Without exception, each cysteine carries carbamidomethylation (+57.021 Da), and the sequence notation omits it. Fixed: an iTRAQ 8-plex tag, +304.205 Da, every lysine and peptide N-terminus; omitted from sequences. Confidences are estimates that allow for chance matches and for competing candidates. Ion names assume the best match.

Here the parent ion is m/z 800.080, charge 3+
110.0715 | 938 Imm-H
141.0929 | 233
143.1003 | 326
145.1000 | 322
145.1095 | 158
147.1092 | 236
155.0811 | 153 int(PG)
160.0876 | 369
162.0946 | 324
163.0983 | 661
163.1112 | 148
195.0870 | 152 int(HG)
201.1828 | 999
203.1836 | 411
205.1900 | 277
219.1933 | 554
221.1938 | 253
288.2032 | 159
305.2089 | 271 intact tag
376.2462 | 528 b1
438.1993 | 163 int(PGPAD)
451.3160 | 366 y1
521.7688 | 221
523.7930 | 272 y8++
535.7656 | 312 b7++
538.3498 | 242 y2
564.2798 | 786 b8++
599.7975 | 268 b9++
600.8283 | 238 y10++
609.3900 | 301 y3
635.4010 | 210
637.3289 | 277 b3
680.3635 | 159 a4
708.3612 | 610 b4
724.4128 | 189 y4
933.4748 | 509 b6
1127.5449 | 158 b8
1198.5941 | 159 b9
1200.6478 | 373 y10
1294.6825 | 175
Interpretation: ATCAPQHGAPGPGPADASK
Confidence: 0.99
Calculated mass: 2397.2321 Da; Explained intensity: 55%; Bond coverage: 12 of 18; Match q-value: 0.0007; From protein: Filamin-A (FLNA, P21333); Residues: 2541-2559; Organism: Homo sapiens; Measured neutral mass: 2397.218 Da; Order taken from the database: T2-C3, P5-Q6, P10-G11, P12-A15

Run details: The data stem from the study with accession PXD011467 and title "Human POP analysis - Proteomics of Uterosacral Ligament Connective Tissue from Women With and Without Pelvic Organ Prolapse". Biological source: Homo sapiens. Sample details: material: uterosacral ligament connective tissue. The proteins underwent trypsin digestion. Source instrument: Q Exactive.